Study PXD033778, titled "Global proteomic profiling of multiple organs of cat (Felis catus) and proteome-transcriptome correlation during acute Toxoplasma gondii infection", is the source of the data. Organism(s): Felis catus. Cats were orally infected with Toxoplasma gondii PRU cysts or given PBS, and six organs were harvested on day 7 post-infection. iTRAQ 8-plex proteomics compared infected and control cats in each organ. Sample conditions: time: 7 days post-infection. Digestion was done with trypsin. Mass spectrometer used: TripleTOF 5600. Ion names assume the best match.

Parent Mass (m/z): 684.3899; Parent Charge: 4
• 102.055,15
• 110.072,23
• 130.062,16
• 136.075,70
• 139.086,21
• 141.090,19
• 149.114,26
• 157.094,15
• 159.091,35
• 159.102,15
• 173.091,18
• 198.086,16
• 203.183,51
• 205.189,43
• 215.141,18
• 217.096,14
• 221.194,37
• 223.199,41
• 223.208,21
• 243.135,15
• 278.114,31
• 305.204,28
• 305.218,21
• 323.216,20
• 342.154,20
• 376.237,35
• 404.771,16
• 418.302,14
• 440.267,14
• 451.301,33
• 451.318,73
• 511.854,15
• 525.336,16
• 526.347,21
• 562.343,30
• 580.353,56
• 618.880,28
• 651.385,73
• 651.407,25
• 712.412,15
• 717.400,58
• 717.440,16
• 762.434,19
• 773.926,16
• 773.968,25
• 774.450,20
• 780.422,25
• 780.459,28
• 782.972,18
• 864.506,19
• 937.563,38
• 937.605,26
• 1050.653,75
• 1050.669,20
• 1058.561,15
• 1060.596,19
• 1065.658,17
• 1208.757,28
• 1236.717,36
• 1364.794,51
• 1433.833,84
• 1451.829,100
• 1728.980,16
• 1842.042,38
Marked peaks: {"451.32": "y1", "580.35": "y2", "651.41": "y3", "404.77": "b2 2+", "937.61": "b3", "1050.67": "b4", "618.88": "b5 2+", "1364.79": "b6", "1451.83": "b7", "782.97": "b8 2+", "864.51": "b9 2+", "1842.04": "b10", "562.34": "y2-H2O", "762.43": "y4-H2O", "1433.83": "b7-H2O", "773.97": "b8-H2O 2+", "774.45": "b8-NH3 2+", "102.06": "imm E", "136.08": "imm Y", "159.09": "imm W"}
Top hit: [iTRAQ8plex]-AK[iTRAQ8plex]ELWQSIYNLEAEK[iTRAQ8plex] [almost certain]
Molecular formula: C104[13C]21H200N29[15N]3O35
Theoretical neutral mass: 2733.5469 Da
Precursor mass error: -6.0 ppm
Share of listed intensity explained: 40%
Precursor neutral mass: 2733.530 Da
Order not fixed by the main ion series: A1-K2, L11-E12